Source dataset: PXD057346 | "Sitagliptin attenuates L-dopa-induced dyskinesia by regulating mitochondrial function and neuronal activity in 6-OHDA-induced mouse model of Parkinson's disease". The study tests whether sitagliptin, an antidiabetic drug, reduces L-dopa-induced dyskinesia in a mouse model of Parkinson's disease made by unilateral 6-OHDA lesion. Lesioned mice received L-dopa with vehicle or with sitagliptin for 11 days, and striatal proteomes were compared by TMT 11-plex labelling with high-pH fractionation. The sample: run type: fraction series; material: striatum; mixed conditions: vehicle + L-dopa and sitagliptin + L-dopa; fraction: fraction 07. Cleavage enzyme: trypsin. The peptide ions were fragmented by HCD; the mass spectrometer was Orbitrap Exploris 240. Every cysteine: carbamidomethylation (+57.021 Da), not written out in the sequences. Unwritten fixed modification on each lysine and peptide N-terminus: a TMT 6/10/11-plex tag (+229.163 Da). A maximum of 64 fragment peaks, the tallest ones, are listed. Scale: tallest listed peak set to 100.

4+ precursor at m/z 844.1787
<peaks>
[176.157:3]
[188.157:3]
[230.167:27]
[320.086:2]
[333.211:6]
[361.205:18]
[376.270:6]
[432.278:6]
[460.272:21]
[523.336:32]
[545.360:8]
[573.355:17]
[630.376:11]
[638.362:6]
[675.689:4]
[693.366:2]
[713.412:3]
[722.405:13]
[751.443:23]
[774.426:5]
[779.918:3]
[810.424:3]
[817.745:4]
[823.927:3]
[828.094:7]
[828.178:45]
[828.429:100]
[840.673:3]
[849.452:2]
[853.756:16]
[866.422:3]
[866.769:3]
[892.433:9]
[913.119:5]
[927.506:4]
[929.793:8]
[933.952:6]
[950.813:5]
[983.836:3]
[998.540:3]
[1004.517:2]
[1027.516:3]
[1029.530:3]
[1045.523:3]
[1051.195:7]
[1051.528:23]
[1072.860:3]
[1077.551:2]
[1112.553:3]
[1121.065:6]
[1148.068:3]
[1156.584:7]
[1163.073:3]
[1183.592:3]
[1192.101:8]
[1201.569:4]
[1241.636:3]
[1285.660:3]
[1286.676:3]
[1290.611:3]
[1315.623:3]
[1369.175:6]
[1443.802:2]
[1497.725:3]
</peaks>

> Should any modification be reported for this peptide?
Yes, oxidation on M5.

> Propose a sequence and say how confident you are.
{"MVIGM[+15.9949]DVAASEFYRDGKYDLDFK": "high, 99%"}

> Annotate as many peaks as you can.
376.270: y1, 523.336: y2, 638.362: y3, 751.443: y4, 1029.530: y6, 1443.802: y8, 722.405: y8^2, 779.918: y9^2, 675.689: y12^3, 1077.551: y13^2, 1121.065: y14^2, 1156.584: y15^2, 1192.101: y16^2, 1241.636: y17^2, 828.094: y17^3, 361.205: b1, 460.272: b2, 573.355: b3, 630.376: b4, 892.433: b6, 1004.517: y12-NH3^2, 1112.553: y14-NH3^2, 1148.068: y15-NH3^2, 1183.592: y16-NH3^2, 713.412: b5-CH4SO, 927.506: b7-CH4SO, 998.540: b8-CH4SO, 333.211: a1, 432.278: a2, 545.360: a3, 828.178: prec-CH4SO^4, 320.086: internal GM[+15.9949]D, 693.366: internal DGKY, 230.167: cleaved tag, 828.429: prec-CH4SO^4 iso1

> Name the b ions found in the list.
b1, b2, b3, b4 and b6.

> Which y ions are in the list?
y1, y2, y3, y4, y6, y8, y9, y12, y13, y14, y15, y16 and y17.

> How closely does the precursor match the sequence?
The computed m/z is 844.1908; the error is therefore -14.4 ppm.